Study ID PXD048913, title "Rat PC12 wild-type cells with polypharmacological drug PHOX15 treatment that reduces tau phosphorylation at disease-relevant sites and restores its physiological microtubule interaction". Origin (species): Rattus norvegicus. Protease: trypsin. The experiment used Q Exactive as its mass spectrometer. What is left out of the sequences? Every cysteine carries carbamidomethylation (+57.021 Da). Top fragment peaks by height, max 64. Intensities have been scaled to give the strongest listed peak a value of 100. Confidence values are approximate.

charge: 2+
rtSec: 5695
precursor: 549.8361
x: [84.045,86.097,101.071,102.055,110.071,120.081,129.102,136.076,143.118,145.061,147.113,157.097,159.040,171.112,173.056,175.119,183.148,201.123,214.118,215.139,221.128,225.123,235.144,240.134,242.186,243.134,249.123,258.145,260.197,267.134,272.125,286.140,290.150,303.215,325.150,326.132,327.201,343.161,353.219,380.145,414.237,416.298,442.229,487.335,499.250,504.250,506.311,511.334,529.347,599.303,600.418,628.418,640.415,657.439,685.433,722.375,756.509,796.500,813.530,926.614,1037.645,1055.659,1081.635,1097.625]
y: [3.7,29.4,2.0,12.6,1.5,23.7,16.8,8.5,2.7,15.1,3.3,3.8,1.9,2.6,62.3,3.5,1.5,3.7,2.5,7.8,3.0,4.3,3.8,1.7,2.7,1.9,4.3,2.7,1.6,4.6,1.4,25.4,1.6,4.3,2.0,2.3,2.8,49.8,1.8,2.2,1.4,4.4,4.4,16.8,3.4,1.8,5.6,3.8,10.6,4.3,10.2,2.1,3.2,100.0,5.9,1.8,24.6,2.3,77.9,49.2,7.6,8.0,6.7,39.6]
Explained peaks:
mz,ion
147.113,y1 +K
303.215,y2 +R
416.298,y3 +L
487.335,y4 +A
600.418,y5 +L
657.439,y6 +G
756.509,y7 +V
813.530,y8 +G
926.614,y9 +L
173.056,b1 +(+43.01)-E
286.140,b2 +L
343.161,b3 +G
442.229,b4 +V
499.250,b5 +G
129.102,y1-H2O
640.415,y6-NH3
796.500,y8-NH3
325.150,b3-H2O
145.061,a1
258.145,a2
414.237,a4
143.118,internal LG-CO
157.097,internal GV
171.112,internal LG
214.118,internal GVG
327.201,internal LGVG
84.045,imm E-H2O
86.097,imm L/I
102.055,imm E
Call: (+43.01)-ELGVGLALRK (probable)
Modified residues: carbamylation on the N-terminus | Molecular formula: C48H87N15O14 | Calculated monoisotopic mass: 1097.6557 Da | Explained intensity: 74% | Bond coverage: 9 of 9 | Measured neutral mass: 1097.658 Da